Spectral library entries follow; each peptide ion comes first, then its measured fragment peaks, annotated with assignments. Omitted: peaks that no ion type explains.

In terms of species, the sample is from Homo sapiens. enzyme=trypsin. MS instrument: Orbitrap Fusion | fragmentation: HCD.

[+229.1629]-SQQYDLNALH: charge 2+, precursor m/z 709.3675
m/z=110.071, I=29 [imm(H)]
m/z=136.076, I=4 [imm(Y)]
m/z=156.077, I=100 [y1]
m/z=228.134, I=3 [internal-LN]
m/z=230.170, I=7 [whole tag]
m/z=251.150, I=3 [y2-H2O]
m/z=269.161, I=16 [y2]
m/z=279.097, I=4 [internal-YD]
m/z=299.171, I=3 [internal-LNA]
m/z=317.202, I=3 [b1]
m/z=340.198, I=4 [y3]
m/z=343.161, I=2 [internal-DLN]
m/z=445.261, I=7 [b2]
m/z=454.241, I=3 [y4]
m/z=545.325, I=3 [a3]
m/z=567.325, I=3 [y5]
m/z=573.319, I=21 [b3]
m/z=700.858, I=4 [precursor-NH3 2+]
m/z=736.384, I=11 [b4]
m/z=834.385, I=2 [b5-NH3]
m/z=851.410, I=65 [b5]
m/z=936.497, I=2 [a6]
m/z=964.494, I=22 [b6]
m/z=1050.543, I=5 [a7]
m/z=1061.517, I=2 [b7-NH3]
m/z=1078.537, I=39 [b7]
m/z=1121.579, I=7 [a8]
m/z=1132.553, I=3 [b8-NH3]
m/z=1149.574, I=49 [b8]
m/z=1234.665, I=5 [a9]
m/z=1245.637, I=3 [b9-NH3]
m/z=1262.658, I=20 [b9]
P(correct): 99%

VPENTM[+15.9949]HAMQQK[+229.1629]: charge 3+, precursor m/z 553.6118
m/z=110.071, I=47 [imm(H)]
m/z=169.134, I=20 [a2]
m/z=197.129, I=19 [b2]
m/z=199.108, I=38 [internal-PE-CO]
m/z=227.102, I=38 [internal-PE]
m/z=230.170, I=58 [whole tag]
m/z=376.275, I=80 [y1]
m/z=413.181, I=25 [b7 2+]
m/z=486.268, I=27 [y6 2+]
m/z=504.335, I=85 [y2]
m/z=520.589, I=67 [y11 3+]
m/z=615.365, I=31 [y3-NH3]
m/z=632.393, I=91 [y3]
m/z=635.333, I=41 [y9-CH4SO 2+]
m/z=667.330, I=48 [y9 2+]
m/z=699.852, I=45 [y10-CH4SO 2+]
m/z=722.846, I=19 [y10-H2O 2+]
m/z=723.345, I=23 [y10-NH3 2+]
m/z=731.853, I=50 [y10 2+]
m/z=748.379, I=42 [y11-CH4SO 2+]
m/z=763.433, I=100 [y4]
m/z=780.381, I=31 [y11 2+]
m/z=834.470, I=68 [y5]
m/z=971.532, I=29 [y6]
P(correct): 99%